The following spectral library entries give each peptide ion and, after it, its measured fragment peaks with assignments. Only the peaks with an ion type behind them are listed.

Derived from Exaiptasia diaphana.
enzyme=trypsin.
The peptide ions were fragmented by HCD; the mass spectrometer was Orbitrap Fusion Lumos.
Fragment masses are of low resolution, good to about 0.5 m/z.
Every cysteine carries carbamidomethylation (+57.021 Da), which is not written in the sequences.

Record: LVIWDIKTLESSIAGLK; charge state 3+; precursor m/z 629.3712
129.18 59 y1-H2O
147.15 37 y1
159.11 37 imm(W)
185.17 100 a2
213.17 51 b2
388.23 48 y4
459.29 32 y9++ or y13+++
573.78 28 y11++
781.22 63 y14++
804.49 26 y8
837.36 44 y15++
1018.64 36 y10
1019.68 26 y10 M+1
Assignment confidence: near certain

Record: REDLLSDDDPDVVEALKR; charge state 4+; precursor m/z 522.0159
129.19 42 a1
175.12 43 y1
201.15 30 b3++
401.27 84 b3
408.00 20 y7++
416.31 21 y3
458.29 21 y12+++
487.41 40 y4
513.76 100 y9++
571.45 31 y10++
616.42 42 y5
627.42 55 b5
686.55 32 y12++
715.46 57 y6
716.52 21 y6 M+1
726.49 22 b13-H2O++
730.05 56 y13++
814.52 35 y7
829.52 24 b7
929.55 29 y8
930.52 20 y8 M+1
1026.66 36 y9
1027.59 25 y9 M+1
Assignment confidence: near certain

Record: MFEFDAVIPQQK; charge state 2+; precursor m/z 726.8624
120.12 40 imm(F)
129.13 58 y1-H2O
147.07 21 y1
251.14 47 a2
257.18 12 y2-H2O
275.14 15 y2
279.17 24 b2
408.21 17 b3
500.33 100 y4
501.36 21 y4 M+1
596.42 13 y5-NH3
613.35 25 y5
614.39 13 y5 M+1
712.55 13 y6
741.31 11 b6
783.52 22 y7
898.57 16 y8
1045.66 15 y9
Assignment confidence: near certain

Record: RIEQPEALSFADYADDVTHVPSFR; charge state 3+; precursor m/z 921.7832
120.14 37 imm(F)
129.15 26 a1
136.15 46 imm(Y)
175.13 26 y1
377.44 18 b6++
412.67 20 b7++
422.27 16 y7++
506.36 100 y4
507.41 33 y4 M+1
527.39 32 b4
529.44 17 y9++
605.40 43 y5
742.47 26 y6
743.47 15 y6 M+1
753.44 27 b6
754.47 16 b6 M+1
824.52 25 b7
843.43 42 y7
844.45 21 y7 M+1
916.12 23 prec-H2O+++
937.62 32 b8
938.57 23 b8 M+1
942.53 15 y8
1024.60 31 b9
1025.55 17 b9 M+1
1057.60 21 y9
1058.58 17 y9 M+1
1172.61 36 y10
1173.67 29 y10 M+1
1243.66 31 y11
1244.61 17 y11 M+1
1357.72 31 b12
1358.73 23 b12 M+1
Assignment confidence: near certain

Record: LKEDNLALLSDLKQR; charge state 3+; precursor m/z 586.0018
175.12 52 y1
242.27 29 b2
343.28 25 a3
430.39 25 y7++
431.35 25 y3
544.44 34 y4
580.30 32 prec-H2O+++
659.46 32 y5
693.78 25 y12++
746.50 100 y6
747.48 48 y6 M+1
757.90 65 y13++
784.49 68 b7
859.53 64 y7
860.55 43 y7 M+1
897.60 34 b8
972.64 40 y8
973.60 26 y8 M+1
1043.65 32 y9
1044.67 25 y9 M+1
Assignment confidence: near certain